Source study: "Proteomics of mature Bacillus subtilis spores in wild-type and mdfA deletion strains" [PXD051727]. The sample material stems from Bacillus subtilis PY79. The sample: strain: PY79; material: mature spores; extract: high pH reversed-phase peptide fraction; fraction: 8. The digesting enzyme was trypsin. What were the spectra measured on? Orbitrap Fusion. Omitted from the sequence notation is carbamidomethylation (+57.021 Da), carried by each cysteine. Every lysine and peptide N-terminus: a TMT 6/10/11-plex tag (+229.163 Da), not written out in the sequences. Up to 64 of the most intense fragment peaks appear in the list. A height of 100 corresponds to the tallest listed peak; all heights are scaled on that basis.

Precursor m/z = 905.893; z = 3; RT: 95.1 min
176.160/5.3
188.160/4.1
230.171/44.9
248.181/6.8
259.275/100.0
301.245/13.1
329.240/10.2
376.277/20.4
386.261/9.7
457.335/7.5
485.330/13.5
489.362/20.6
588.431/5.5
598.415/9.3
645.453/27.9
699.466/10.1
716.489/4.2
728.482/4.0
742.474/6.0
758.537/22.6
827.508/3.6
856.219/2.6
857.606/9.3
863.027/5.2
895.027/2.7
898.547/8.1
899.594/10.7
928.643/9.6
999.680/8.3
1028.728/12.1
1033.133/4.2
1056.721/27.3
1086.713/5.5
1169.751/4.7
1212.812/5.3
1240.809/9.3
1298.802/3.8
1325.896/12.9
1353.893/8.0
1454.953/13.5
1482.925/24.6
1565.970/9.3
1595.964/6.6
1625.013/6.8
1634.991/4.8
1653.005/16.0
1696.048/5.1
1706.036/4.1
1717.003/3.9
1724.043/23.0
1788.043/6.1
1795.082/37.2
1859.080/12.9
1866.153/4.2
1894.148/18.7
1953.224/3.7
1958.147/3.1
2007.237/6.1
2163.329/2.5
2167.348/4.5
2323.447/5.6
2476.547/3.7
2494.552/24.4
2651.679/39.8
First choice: VGVLTKPSLEM[Oxidation]SAAVLGVLK
Match probability: 0.99
Modified residues: oxidation on M11
Molecular formula: C115[13C]12H222N25[15N]3O33S
Bond coverage: 18 of 19
Order not fixed by the main ion series: P7-S8
Fragment matches: intact tag 230.171, a1 301.245, b1 329.240, y1 376.277, b2 386.261, a3 457.335, b3 485.330, y2 489.362, y3 588.431, b4 598.415, y4 645.453, b5 699.466, y5 758.537, y6 857.606, y7 928.643, y8 999.680, a6 1028.728, b6 1056.721, y9 1086.713, y10-CH4SO 1169.751, a8 1212.812, b8 1240.809, y11-CH4SO 1298.802, a9 1325.896, b9 1353.893, b10 1482.925, b11-CH4SO 1565.970, y14-CH4SO 1595.964, b12-CH4SO 1653.005, b12 1717.003, b13-CH4SO 1724.043, b13 1788.043, b14-CH4SO 1795.082, b14 1859.080, b15-CH4SO 1894.148, y15-CH4SO 1953.224, b15 1958.147, b16-CH4SO 2007.237, b18-CH4SO 2163.329, y17-CH4SO 2167.348, y19-CH4SO 2323.447